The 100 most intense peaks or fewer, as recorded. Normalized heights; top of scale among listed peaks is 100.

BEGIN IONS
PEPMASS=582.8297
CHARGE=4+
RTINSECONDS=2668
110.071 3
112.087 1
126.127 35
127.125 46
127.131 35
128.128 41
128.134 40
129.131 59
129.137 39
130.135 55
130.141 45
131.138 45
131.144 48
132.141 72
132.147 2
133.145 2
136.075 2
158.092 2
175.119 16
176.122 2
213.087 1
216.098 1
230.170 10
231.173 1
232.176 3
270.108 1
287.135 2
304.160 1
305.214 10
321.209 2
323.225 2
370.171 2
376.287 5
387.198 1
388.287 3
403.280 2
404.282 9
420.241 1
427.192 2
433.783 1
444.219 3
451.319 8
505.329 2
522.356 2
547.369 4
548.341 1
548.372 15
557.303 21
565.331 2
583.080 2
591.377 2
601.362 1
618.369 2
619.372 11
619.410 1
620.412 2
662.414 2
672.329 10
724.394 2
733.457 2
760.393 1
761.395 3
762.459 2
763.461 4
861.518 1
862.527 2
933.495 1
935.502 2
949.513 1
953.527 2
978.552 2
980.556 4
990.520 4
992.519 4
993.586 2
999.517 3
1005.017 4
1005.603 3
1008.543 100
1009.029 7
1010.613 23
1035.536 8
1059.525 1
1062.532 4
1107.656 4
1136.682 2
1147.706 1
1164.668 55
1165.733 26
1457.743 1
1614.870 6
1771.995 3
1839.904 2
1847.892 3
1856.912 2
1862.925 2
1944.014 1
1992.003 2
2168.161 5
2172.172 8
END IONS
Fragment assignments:
m/z 175.119: y1
m/z 387.198: y3
m/z 444.219: y4
m/z 557.303: y5
m/z 672.329: y6
m/z 1771.995: b7
m/z 158.092: y1-NH3
m/z 370.171: y3-NH3
m/z 427.192: y4-NH3
m/z 112.087: immonium R-NH3
m/z 305.214: intact tag
m/z 126.127: tag reporter
m/z 127.125: tag reporter
m/z 127.131: tag reporter
m/z 128.128: tag reporter
m/z 128.134: tag reporter
m/z 129.131: tag reporter
m/z 129.137: tag reporter
m/z 130.135: tag reporter
m/z 130.141: tag reporter
m/z 131.138: tag reporter
m/z 131.144: tag reporter
m/z 132.141: tag reporter
m/z 132.147: tag reporter
m/z 133.145: tag reporter
m/z 176.122: y1 13C
Assignment: (tmtpro)-QEK(tmtpro)DK(tmtpro)DDLGPDR
How sure: 90%
Formula: C81[13C]21H169N21[15N]6O33; Calculated monoisotopic mass: 2327.2903 Da; Error: -0.2 ppm; Bond coverage: 5 of 11; Protein: GTPase-activating protein and VPS9 domain-containing protein 1 (Gapvd1, Q6PAR5); Protein's organism: Mus musculus; Measured neutral mass: 2327.290 Da; Stretches of unproven order: Q1-D6, P10-D11

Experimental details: Material from Mus musculus was analysed. Recorded for this sample: material: chondrocytes; extract: total protein (unenriched); fraction: 11. The protease used was trypsin. What were the spectra measured on? Orbitrap Fusion Lumos.